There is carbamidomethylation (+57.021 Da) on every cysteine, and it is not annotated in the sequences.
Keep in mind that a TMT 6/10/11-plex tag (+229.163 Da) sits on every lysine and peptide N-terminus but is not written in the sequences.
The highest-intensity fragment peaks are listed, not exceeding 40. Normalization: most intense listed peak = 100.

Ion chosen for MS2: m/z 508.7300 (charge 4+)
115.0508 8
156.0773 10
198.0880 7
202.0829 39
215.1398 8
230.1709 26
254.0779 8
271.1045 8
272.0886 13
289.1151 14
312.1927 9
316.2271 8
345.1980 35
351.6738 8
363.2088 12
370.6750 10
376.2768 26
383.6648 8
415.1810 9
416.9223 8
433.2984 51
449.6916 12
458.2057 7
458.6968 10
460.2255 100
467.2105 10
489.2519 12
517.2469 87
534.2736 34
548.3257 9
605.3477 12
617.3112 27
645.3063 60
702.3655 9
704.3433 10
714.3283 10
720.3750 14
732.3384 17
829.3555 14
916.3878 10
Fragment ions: y1+ at 376.28 | y2+ at 433.30 | y3+ at 548.33 | y4+ at 605.35 | y5+ at 720.38 | b1+ at 345.20 | b2+ at 460.23 | b3+ at 517.25 | b4+ at 645.31 | b5+ at 732.34 | y5-H2O+ at 702.37 | b5-H2O+ at 714.33 | b6-H2O+ at 829.36 | b7-H3PO4+ at 916.39 | a3+ at 489.25 | a4+ at 617.31 | a5+ at 704.34 | whole tag at 230.17
ID: DDGQSDS(ph)QAVDGDGK
Conf.: weak, 55%
Alternative assignments: DDGQS(ph)DSQAVDGDGK, weak, 45%
Source protein: Chromogranin-A (Chga, P26339); Organism: Mus musculus

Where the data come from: organism=Mus musculus. Sample details: strain: C57BL/6J; material: pancreatic islets.